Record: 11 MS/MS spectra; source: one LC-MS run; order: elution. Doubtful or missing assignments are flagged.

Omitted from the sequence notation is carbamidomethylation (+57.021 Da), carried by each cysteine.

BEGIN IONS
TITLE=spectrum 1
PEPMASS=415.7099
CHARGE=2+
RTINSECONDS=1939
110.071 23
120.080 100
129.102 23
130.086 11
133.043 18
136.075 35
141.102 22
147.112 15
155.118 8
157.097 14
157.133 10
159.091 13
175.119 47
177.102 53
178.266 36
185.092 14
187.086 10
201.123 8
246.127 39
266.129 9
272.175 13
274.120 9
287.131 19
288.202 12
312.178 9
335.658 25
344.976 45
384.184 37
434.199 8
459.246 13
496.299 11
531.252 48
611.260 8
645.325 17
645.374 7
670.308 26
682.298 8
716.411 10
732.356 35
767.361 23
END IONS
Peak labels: none made
Best candidate: unidentified
Neutral mass: 829.405 Da

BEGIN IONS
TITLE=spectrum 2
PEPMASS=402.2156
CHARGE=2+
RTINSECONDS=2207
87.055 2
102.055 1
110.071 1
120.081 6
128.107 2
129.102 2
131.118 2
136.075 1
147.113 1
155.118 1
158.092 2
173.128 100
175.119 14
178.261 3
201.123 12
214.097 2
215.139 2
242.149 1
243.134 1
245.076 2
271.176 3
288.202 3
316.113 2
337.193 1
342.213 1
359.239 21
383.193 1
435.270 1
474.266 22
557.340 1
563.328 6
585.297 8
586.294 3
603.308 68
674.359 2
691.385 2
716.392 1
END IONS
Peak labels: E immonium (102.055), y1-NH3 (158.092), a2 (173.128), y1 (175.119), b2 (201.123), int LE-CO (215.139), int LE (243.134), int ED (245.076), y2-NH3 (271.176), y2 (288.202), int EDA (316.113), y3-NH3 (342.213), y3 (359.239), y4 (474.266), y5-H2O (585.297), y5 (603.308), y6 (716.392)
Best candidate: SLEDALR
Estimated confidence: very high, 98%
Intensity explained: 87%
Protein: MICOS complex subunit MIC60 (IMMT, A0A096NZY1)
Neutral mass: 802.417 Da
Residues the ladder does not order: none

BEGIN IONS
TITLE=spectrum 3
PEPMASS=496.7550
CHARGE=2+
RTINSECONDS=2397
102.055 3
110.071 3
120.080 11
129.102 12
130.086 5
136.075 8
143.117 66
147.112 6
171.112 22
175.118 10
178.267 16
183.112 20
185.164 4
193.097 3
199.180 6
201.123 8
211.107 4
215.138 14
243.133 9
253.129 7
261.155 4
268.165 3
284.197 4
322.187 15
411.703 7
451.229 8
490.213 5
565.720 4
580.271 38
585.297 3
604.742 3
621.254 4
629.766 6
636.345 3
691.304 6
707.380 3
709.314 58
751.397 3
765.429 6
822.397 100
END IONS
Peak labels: E immonium (102.055), F immonium (120.080), a2 (143.117), b2 (171.112), y1 (175.118), int LE-CO (215.138), int LE (243.133), b3 (284.197), y2 (322.187), y6^2 (411.703), y3 (451.229), y4 (580.271), y5-H2O (691.304), y5 (709.314), y6 (822.397)
Best candidate: AVLEEEFR
Estimated confidence: high, 95%
Intensity explained: 71%
Protein: Protein rogdi homolog (ROGDI, A0A096NLH2)
Neutral mass: 991.495 Da
Residues the ladder does not order: A1-V2

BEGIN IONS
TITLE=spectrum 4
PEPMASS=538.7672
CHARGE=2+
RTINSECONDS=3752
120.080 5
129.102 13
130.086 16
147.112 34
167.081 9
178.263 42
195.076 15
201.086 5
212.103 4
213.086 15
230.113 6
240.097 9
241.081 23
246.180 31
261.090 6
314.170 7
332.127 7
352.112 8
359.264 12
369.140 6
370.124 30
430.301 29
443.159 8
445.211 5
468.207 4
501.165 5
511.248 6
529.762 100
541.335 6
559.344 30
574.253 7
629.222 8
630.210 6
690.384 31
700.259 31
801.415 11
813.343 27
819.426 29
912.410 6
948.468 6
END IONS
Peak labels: none made
Best candidate: no peptide assigned
Neutral mass: 1075.520 Da

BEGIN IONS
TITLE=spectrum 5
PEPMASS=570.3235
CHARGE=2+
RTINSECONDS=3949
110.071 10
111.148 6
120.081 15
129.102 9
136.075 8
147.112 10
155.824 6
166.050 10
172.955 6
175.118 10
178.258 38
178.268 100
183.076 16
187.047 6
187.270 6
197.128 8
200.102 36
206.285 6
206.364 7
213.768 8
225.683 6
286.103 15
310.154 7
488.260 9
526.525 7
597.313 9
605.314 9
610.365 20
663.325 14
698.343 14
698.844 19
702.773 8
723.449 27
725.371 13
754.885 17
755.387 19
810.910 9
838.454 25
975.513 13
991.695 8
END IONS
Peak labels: none made
Best candidate: no peptide assigned
Neutral mass: 1138.632 Da

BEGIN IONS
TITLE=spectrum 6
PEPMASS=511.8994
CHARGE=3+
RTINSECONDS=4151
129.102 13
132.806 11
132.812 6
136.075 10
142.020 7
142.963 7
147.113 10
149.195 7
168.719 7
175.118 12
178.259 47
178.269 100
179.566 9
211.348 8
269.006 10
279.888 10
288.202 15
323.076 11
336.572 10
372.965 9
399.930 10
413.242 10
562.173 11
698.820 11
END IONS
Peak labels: none made
Best candidate: no reliable match
Neutral mass: 1532.676 Da

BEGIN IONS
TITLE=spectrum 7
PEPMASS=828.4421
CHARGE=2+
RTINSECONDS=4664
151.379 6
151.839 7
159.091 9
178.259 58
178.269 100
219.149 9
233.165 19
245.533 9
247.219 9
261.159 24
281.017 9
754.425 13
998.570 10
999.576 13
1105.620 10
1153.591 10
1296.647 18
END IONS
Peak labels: a2 (233.165), b2 (261.159), y6 (754.425), y11 (1296.647)
Best candidate: LFVDGQEIAVVYFR
Estimated confidence: low, 60%
Alternatives: something else - low, 40%
Neutral mass: 1654.870 Da

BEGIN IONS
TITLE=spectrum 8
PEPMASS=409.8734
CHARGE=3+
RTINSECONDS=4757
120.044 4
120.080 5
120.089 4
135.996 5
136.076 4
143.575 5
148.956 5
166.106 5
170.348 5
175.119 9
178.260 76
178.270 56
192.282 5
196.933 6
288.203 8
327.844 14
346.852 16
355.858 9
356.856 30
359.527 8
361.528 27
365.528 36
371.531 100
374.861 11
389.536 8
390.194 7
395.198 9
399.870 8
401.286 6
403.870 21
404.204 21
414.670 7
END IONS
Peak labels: none made
Best candidate: no confident match
Neutral mass: 1226.598 Da

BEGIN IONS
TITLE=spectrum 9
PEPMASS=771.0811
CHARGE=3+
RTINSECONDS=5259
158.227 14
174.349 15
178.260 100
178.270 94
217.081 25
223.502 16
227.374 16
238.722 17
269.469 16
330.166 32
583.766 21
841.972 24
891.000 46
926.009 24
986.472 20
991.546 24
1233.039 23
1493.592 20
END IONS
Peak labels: b2 (217.081), b3 (330.166), y18^2 (926.009), y19^2 (991.546)
Best candidate: TDLMAVTLAQSLAHNIGIISDK
Estimated confidence: low, 60%
Alternatives: something else - low, 40%
Neutral mass: 2310.221 Da

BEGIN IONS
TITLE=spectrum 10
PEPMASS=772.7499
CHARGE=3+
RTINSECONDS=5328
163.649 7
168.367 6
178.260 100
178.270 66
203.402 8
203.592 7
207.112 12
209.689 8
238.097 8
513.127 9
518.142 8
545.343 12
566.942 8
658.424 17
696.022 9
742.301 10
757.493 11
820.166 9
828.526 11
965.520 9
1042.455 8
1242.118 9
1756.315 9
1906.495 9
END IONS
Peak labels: a2 (207.112), y5 (545.343), y6 (658.424), y7 (757.493), y8 (828.526)
Best candidate: SFVPNMIGGASQADLAVLVISAR
Estimated confidence: low, 60%
Alternatives: something else - low, 40%
Neutral mass: 2315.228 Da

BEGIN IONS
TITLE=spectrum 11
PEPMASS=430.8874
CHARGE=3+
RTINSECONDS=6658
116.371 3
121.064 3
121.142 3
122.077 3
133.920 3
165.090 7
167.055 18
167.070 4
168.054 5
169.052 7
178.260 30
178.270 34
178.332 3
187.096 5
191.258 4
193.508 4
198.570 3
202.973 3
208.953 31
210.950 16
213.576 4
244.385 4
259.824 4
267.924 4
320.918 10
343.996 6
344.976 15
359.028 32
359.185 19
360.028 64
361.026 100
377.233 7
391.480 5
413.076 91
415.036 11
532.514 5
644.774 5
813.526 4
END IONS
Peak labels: none made
Best candidate: no reliable match
Neutral mass: 1289.640 Da

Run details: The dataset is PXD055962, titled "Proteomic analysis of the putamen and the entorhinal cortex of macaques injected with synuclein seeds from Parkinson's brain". Sample details: organism: Papio (baboon). Digest: trypsin. Spectra were recorded on Orbitrap Fusion Lumos using HCD fragmentation.